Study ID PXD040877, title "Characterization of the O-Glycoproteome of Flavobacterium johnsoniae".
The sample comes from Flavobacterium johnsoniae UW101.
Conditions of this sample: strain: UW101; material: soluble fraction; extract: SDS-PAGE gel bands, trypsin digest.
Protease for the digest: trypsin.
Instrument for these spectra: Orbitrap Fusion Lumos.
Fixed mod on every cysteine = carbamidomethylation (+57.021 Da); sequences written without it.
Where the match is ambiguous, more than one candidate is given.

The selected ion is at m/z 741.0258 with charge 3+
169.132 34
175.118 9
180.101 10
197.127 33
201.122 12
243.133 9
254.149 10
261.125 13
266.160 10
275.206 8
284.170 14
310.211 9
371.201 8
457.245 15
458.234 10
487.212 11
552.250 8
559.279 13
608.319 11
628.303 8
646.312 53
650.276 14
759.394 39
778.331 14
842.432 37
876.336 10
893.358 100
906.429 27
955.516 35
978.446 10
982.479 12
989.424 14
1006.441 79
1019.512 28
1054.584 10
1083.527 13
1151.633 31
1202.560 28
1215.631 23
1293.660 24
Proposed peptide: KDENYQDIPVIM(+15.99)ISTSSHK
Assignment confidence: 0.99
Modified residues: oxidation on M12; Chemical formula: C95H153N25O34S; Theoretical neutral mass: 2220.0732 Da; Error: -8.0 ppm; Explained intensity: 89%; Bonds covered: 14 of 18; Species: Flavobacterium johnsoniae; Order not fixed by the main ion series: K1-N4, H18-K19
Matched peaks:
284.170 y2
371.201 y3
458.234 y4
559.279 y5
646.312 y6
759.394 y7
906.429 y8
1019.512 y9
1215.631 y11
608.319 y11^2
487.212 b4
650.276 b5
778.331 b6
893.358 b7
1006.441 b8
552.250 b9^2
1202.560 b10
266.160 y2-H2O
628.303 y6-H2O
842.432 y8-CH4SO
955.516 y9-CH4SO
1054.584 y10-CH4SO
1151.633 y11-CH4SO
876.336 b7-NH3
989.424 b8-NH3
978.446 a8
169.132 internal-PV-CO
197.127 internal-PV
201.122 internal-IS
261.125 internal-IM(+15.99)
310.211 internal-IPV
457.245 internal-PVIM(+15.99)